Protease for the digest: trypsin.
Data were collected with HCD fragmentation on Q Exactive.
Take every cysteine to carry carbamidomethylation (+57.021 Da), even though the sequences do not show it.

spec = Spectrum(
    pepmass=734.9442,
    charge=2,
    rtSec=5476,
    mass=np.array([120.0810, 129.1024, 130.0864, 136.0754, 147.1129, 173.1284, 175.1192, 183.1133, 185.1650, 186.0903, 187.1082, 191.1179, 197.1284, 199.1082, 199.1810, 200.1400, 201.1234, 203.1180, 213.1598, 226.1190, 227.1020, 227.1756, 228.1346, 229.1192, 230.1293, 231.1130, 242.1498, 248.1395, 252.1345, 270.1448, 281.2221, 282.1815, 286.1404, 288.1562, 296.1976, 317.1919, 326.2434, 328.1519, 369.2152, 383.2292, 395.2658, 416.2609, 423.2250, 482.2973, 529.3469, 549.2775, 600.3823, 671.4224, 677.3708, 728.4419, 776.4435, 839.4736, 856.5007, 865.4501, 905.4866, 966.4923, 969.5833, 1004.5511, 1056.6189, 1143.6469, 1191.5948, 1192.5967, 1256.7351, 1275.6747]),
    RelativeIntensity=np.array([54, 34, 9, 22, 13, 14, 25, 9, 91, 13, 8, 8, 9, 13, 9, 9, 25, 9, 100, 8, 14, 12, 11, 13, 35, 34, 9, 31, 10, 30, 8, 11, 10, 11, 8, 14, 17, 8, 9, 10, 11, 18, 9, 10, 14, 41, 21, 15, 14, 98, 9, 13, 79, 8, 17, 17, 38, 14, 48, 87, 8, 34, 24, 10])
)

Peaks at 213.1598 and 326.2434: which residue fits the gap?
The residue matching the gap of 113.0836 is leucine or isoleucine (L/I), residue mass 113.0841.

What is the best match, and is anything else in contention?
1. VLLSSLQGAAIVAAR [99%]

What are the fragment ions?
internal LS-CO: 173.1284
y1: 175.1192
internal LS-H2O: 183.1133
a2: 185.1650
internal LL-CO: 199.1810
internal LS: 201.1234
b2: 213.1598
internal LL: 227.1756
internal LQ: 242.1498
internal LSS-H2O: 270.1448
internal LSS: 288.1562
y3: 317.1919
b3: 326.2434
b4-H2O: 395.2658
y4: 416.2609
b5-H2O: 482.2973
y5: 529.3469
y6: 600.3823
y7: 671.4224
y8: 728.4419
y9-NH3: 839.4736
y9: 856.5007
y10: 969.5833
y11: 1056.6189
y12: 1143.6469
y13: 1256.7351